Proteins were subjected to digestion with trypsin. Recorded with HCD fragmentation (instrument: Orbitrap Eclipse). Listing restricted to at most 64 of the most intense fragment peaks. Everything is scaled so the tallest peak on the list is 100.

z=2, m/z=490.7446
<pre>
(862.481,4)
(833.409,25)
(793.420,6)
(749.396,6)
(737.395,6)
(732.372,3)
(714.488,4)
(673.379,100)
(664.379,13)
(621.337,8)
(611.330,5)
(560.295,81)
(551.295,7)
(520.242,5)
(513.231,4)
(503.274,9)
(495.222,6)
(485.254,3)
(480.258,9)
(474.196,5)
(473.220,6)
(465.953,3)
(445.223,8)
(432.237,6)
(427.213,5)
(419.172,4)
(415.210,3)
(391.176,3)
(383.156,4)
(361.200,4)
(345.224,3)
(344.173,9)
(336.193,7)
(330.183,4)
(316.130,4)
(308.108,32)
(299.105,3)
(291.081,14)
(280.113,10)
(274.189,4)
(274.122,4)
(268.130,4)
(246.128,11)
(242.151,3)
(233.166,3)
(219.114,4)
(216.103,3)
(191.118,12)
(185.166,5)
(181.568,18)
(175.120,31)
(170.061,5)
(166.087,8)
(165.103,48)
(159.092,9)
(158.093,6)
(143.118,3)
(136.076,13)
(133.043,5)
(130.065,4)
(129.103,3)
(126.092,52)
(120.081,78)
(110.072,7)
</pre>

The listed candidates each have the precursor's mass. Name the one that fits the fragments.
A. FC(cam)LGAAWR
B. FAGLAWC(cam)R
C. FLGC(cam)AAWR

The peptide is FC(cam)LGAAWR (A).

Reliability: 99%
Explained peaks: 120.081: imm F, 133.043: imm C(cam), 158.093: y1-NH3, 159.092: imm W, 175.120: y1, 242.151: int. LGA, 246.128: int. C(cam)L-CO, 274.122: int. C(cam)L, 280.113: a2, 308.108: b2, 344.173: y2-NH3, 361.200: y2, 415.210: y3-NH3, 432.237: y3, 503.274: y4, 560.295: y5, 673.379: y6, 833.409: y7